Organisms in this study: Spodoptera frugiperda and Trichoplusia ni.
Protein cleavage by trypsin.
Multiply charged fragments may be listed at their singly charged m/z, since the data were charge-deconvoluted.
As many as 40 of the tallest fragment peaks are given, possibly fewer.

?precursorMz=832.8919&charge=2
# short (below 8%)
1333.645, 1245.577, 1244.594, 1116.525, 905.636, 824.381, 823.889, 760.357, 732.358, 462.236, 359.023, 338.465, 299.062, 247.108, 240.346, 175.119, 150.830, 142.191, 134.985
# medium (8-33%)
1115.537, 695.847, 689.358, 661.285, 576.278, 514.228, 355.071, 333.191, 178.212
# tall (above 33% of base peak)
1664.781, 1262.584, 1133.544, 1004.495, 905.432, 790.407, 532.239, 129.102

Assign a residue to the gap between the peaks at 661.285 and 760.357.
Gap of 99.072 observed, consistent with residue mass 99.068 for valine (V).

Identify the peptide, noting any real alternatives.
[Gln->pyro-Glu]-QYKEEVDTLNEASR
Posterior probability: 0.99

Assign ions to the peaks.
175.119 = y1, 247.108 = a2, 333.191 = y3, 462.236 = y4, 514.228 = b4-H2O, 532.239 = b4, 576.278 = y5, 661.285 = b5, 689.358 = y6, 695.847 = y12 2+, 732.358 = a6, 760.357 = b6, 790.407 = y7, 823.889 = p-H2O 2+, 824.381 = p-NH3 2+, 905.432 = y8, 1004.495 = y9, 1115.537 = y10-H2O, 1116.525 = y10-NH3, 1133.544 = y10, 1244.594 = y11-H2O, 1245.577 = y11-NH3, 1262.584 = y11, 1664.781 = p

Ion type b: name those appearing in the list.
b4, b5 and b6.

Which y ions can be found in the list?
y1, y3, y4, y5, y6, y7, y8, y9, y10, y11 and y12.

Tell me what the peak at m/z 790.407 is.
The signal at m/z 790.407 is annotated y7: the last 7 residues (TLNEASR), charge 1+.